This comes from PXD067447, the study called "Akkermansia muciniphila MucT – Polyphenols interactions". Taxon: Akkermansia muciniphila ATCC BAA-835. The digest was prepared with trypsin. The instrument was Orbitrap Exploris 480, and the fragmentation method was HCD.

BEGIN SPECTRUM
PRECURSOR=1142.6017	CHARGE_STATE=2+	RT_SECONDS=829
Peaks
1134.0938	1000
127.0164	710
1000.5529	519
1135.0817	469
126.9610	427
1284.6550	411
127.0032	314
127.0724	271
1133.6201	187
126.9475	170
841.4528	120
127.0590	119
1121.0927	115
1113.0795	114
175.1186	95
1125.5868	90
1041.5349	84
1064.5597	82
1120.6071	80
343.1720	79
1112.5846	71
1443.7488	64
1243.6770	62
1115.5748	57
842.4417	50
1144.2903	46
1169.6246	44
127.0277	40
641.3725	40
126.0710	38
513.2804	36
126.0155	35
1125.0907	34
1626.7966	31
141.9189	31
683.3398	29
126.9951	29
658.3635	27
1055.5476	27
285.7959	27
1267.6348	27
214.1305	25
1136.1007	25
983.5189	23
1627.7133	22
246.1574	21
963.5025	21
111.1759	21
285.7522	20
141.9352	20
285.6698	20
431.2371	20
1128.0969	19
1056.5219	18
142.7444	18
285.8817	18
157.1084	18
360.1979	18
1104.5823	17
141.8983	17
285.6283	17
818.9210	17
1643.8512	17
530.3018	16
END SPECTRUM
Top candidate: RGEIGKAEAEKDQTIQVANAR, confident, 99%
PTMs: none
Formula: C94H162N32O34
Cleavages seen: 15 of 20
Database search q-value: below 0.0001
Protein's organism: Akkermansia muciniphila
Fragment ions: y1-H2O+ = 157.1084, y1+ = 175.1186, b2+ = 214.1305, y2+ = 246.1574, b3+ = 343.1720, y3+ = 360.1979, y4+ = 431.2371, b5+ = 513.2804, y5+ = 530.3018, b6+ = 641.3725, y6+ = 658.3635, b8+ = 841.4528, y9-NH3+ = 983.5189, y9+ = 1000.5529, b10+ = 1041.5349, b20++ = 1055.5476, y20++ = 1064.5597, y10+ = 1115.5748, precursor-NH3++ = 1134.0938, b11+ = 1169.6246, y11+ = 1243.6770, b12-NH3+ = 1267.6348, b12+ = 1284.6550, y13+ = 1443.7488, y15-NH3+ = 1626.7966, y15+ = 1643.8512